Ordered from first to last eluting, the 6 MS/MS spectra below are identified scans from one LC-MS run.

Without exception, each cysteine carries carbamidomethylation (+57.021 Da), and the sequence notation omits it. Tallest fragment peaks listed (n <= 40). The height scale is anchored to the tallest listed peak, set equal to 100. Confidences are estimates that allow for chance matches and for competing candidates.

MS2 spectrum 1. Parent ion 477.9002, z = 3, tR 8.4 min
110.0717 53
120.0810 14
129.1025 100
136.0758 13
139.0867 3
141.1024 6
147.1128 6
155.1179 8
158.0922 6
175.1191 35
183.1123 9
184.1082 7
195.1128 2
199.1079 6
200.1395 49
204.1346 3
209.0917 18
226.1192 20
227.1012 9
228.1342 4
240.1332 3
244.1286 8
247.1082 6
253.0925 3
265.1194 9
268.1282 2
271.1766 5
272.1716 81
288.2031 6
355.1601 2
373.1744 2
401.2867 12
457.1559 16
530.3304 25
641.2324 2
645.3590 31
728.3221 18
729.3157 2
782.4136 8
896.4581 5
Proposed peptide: DKEYNHDEIIR 98%
Theoretical neutral mass: 1430.6790 Da
Bond coverage: 9 of 10
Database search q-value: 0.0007
Assignments: y1+ at 175.1191 | y2+ at 288.2031 | y3+ at 401.2867 | y4+ at 530.3304 | y5+ at 645.3590 | y6+ at 782.4136 | y7+ at 896.4581 | b2+ at 244.1286 | b3+ at 373.1744 | y1-NH3+ at 158.0922 | y2-NH3+ at 271.1766 | b2-H2O+ at 226.1192 | b2-NH3+ at 227.1012 | b3-H2O+ at 355.1601 | H immonium at 110.0717 | Y immonium at 136.0758

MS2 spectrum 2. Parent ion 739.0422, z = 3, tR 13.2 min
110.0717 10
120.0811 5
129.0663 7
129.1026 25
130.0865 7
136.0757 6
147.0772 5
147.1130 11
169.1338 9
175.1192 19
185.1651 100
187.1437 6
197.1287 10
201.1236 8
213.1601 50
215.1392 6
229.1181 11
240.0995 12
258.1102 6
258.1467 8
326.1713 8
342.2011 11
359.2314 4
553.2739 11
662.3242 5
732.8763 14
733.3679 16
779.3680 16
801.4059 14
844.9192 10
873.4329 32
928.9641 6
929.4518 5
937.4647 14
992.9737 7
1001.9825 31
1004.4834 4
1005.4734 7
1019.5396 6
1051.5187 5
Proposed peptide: IVEQGSHSELISRPEGAYSR 99%
Theoretical neutral mass: 2214.1029 Da
Bond coverage: 10 of 19
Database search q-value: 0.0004
Assignments: y1+ at 175.1192 | y5+ at 553.2739 | y7+ at 779.3680 | y13++ at 732.8763 | y14++ at 801.4059 | y15++ at 844.9192 | y16++ at 873.4329 | y17++ at 937.4647 | y18++ at 1001.9825 | y19++ at 1051.5187 | b2+ at 213.1601 | b3+ at 342.2011 | y9-H2O+ at 1004.4834 | y9-NH3+ at 1005.4734 | y18-H2O++ at 992.9737 | a2+ at 185.1651 | parent-NH3+++ at 733.3679 | internal GA at 129.0663 | internal IS at 201.1236 | internal VE at 229.1181 | internal EQ-H2O at 240.0995 | internal EQ at 258.1102 | H immonium at 110.0717 | Y immonium at 136.0757

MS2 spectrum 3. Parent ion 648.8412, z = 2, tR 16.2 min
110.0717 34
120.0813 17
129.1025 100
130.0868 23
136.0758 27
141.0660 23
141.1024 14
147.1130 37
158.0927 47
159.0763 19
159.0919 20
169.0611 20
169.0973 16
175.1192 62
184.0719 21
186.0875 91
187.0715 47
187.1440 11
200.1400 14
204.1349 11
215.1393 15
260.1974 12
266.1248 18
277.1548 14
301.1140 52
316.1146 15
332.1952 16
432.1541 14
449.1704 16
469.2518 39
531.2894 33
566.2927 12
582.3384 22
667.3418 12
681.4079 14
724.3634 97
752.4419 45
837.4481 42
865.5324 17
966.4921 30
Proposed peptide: NADMIAVIHQGK 99%
Theoretical neutral mass: 1295.6656 Da
Bond coverage: 10 of 11
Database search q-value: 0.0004
Assignments: y1+ at 147.1130 | y2+ at 204.1349 | y3+ at 332.1952 | y4+ at 469.2518 | y5+ at 582.3384 | y6+ at 681.4079 | y7+ at 752.4419 | y8+ at 865.5324 | b2+ at 186.0875 | b3+ at 301.1140 | b4+ at 432.1541 | y1-H2O+ at 129.1025 | y1-NH3+ at 130.0868 | b2-NH3+ at 169.0611 | a2+ at 158.0927 | internal AD-CO at 159.0763 | internal AD at 187.0715 | internal HQ at 266.1248 | H immonium at 110.0717

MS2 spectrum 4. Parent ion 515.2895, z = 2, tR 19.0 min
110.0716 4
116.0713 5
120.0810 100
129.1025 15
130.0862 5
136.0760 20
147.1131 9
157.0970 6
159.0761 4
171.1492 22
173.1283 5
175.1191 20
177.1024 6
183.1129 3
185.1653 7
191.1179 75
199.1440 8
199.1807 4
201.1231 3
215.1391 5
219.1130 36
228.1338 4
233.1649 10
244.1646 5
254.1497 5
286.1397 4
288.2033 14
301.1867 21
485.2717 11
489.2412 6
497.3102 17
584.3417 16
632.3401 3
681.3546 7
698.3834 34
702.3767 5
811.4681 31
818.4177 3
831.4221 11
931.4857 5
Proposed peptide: AFLNSPVGPK 99%
Theoretical neutral mass: 1028.5655 Da
Bond coverage: 7 of 9
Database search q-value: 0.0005
Assignments: y1+ at 147.1131 | y2+ at 244.1646 | y3+ at 301.1867 | y5+ at 497.3102 | y6+ at 584.3417 | y7+ at 698.3834 | y8+ at 811.4681 | b2+ at 219.1130 | y1-H2O+ at 129.1025 | y1-NH3+ at 130.0862 | y7-NH3+ at 681.3546 | a2+ at 191.1179 | internal VG at 157.0970 | internal LN at 228.1338 | internal PVG at 254.1497 | F immonium at 120.0810

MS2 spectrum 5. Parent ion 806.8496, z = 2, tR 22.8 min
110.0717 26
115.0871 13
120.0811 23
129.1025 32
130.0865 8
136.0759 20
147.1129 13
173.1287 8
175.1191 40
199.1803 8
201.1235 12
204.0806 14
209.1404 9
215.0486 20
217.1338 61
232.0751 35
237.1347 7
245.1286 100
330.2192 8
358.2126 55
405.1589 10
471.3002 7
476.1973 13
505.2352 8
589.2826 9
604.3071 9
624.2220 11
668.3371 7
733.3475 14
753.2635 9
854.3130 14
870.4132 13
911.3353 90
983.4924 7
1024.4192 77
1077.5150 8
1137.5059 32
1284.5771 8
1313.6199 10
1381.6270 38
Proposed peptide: ACPFILGTECCER 99%
Theoretical neutral mass: 1611.6844 Da
Bond coverage: 9 of 12
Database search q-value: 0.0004
Assignments: y1+ at 175.1191 | y4+ at 624.2220 | y5+ at 753.2635 | y6+ at 854.3130 | y7+ at 911.3353 | y8+ at 1024.4192 | y9+ at 1137.5059 | y10+ at 1284.5771 | y11+ at 1381.6270 | b2+ at 232.0751 | b4+ at 476.1973 | b5+ at 589.2826 | a2+ at 204.0806 | internal PF-CO at 217.1338 | internal PF at 245.1286 | internal PFI at 358.2126 | internal CPF at 405.1589 | internal PFIL at 471.3002 | F immonium at 120.0811

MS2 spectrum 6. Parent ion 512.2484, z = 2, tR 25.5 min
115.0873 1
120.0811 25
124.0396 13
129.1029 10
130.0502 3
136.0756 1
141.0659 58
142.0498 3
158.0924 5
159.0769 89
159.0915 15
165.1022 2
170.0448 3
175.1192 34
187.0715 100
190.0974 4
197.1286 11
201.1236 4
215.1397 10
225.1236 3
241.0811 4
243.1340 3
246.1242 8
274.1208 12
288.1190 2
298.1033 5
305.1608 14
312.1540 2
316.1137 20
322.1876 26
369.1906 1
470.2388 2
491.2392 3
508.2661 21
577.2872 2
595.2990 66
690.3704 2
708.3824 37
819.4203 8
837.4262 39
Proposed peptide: GEELSWFR 99%
Theoretical neutral mass: 1022.4821 Da
Bond coverage: 6 of 7
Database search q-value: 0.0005
Assignments: y1+ at 175.1192 | y2+ at 322.1876 | y3+ at 508.2661 | y4+ at 595.2990 | y5+ at 708.3824 | y6+ at 837.4262 | b2+ at 187.0715 | b3+ at 316.1137 | y1-NH3+ at 158.0924 | y2-NH3+ at 305.1608 | y3-NH3+ at 491.2392 | y4-H2O+ at 577.2872 | y5-H2O+ at 690.3704 | y6-H2O+ at 819.4203 | b3-H2O+ at 298.1033 | a2+ at 159.0769 | a3+ at 288.1190 | internal LS at 201.1236 | internal EL-CO at 215.1397 | internal EL-H2O at 225.1236 | internal EL at 243.1340 | internal SW-CO at 246.1242 | internal SW at 274.1208 | F immonium at 120.0811 | W immonium at 159.0915

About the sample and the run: The protease used was trypsin. Analysis was carried out on Q Exactive.